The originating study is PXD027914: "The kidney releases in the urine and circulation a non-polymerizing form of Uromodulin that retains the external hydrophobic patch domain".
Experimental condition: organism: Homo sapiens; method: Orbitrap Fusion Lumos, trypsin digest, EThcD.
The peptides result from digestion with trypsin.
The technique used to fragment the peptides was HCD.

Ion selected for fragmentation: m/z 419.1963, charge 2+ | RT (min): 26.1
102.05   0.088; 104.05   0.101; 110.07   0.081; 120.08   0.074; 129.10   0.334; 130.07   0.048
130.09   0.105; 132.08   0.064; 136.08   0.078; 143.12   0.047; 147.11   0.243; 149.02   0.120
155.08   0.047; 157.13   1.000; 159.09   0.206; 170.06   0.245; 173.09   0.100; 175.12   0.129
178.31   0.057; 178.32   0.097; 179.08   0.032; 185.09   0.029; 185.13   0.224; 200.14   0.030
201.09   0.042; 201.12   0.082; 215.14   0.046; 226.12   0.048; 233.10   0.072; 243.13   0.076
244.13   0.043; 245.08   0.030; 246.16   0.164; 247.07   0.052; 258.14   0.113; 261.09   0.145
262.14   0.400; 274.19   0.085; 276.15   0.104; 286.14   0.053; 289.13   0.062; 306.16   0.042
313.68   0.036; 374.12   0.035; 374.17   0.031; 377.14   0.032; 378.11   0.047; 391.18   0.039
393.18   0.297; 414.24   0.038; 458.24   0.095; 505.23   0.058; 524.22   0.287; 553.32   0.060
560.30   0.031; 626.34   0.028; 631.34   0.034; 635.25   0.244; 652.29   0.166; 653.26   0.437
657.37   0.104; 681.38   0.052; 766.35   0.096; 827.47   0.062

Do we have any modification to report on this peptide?
Modifications to report: none.

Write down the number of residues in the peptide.
It contains 7 residues.

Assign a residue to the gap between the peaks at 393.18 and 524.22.
Gap of 131.04 observed, consistent with residue mass 131.04 for methionine (M).

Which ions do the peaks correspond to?
- 147.11: y1 +K
- 262.14: y2 +D
- 393.18: y3 +M
- 524.22: y4 +M
- 653.26: y5 +E
- 766.35: y6 +L
- 185.13: b2 +AL
- 129.10: y1-18
- 130.09: y1-17
- 244.13: y2-18
- 635.25: y5-18
- 157.13: a2
- 215.14: int LE-28
- 233.10: int EM-28
- 243.13: int LE
- 247.07: int MD
- 261.09: int EM
- 374.17: int LEM
- 378.11: int MMD
- 102.05: imm(E)
- 104.05: imm(M)

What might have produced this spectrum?
ALEMMDK
Chance of being right: 0.99

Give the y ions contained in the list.
y1, y2, y3, y4, y5 and y6.

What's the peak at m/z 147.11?
That's y1 at m/z 147.11, in other words the last residue (K), charge 1+.

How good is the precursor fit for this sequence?
Calc. m/z 419.1959, error +1.0 ppm.

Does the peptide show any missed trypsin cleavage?
None present.